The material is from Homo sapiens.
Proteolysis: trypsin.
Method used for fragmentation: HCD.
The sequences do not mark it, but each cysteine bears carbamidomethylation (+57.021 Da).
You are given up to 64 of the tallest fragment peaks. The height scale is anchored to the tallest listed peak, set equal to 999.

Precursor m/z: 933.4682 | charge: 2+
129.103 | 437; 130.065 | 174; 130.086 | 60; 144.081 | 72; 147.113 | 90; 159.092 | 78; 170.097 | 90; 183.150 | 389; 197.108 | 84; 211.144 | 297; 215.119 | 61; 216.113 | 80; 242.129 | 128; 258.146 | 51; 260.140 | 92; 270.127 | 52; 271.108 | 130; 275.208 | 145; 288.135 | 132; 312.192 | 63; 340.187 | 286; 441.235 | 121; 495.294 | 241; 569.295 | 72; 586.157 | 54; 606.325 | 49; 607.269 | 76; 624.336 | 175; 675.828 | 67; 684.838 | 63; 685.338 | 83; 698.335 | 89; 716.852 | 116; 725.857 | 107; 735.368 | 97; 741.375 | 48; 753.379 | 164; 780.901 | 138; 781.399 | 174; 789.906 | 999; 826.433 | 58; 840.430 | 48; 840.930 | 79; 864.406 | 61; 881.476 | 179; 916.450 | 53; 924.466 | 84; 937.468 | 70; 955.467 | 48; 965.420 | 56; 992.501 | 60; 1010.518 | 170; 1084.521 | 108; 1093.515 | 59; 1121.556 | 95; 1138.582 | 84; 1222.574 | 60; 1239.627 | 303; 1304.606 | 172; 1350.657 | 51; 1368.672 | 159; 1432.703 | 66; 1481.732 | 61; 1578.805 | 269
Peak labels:
147.113: y1
275.208: y2
495.294: y4
624.336: y5
753.379: y6
881.476: y7
1010.518: y8
1138.582: y9
1239.627: y10
1368.672: y11
684.838: y11^2+
741.375: y12^2+
1578.805: y13
789.906: y13^2+
840.430: y14^2+
288.135: b2
129.103: y1-18
130.086: y1-17
606.325: y5-18
735.368: y6-18
992.501: y8-18
1121.556: y9-17
1350.657: y11-18
675.828: y11-18^2+
780.901: y13-18^2+
781.399: y13-17^2+
270.127: b2-18
260.140: a2
924.466: precursor-18^2+
183.150: int. PL-28
211.144: int. PL
258.146: int. EK
312.192: int. TPL
340.187: int. PLE
441.235: int. TPLE
569.295: int. PLETQ
698.335: int. PLETQE
159.092: immonium W
685.338: y11^2+ 13C
840.930: y14^2+ 13C
Plausible peptides:
1. WTPLETQEKEEGYKK - 99%
PTMs: none | Theoretical neutral mass: 1864.9207 Da | Precursor mass error: +0.6 ppm | Measured neutral mass: 1864.922 Da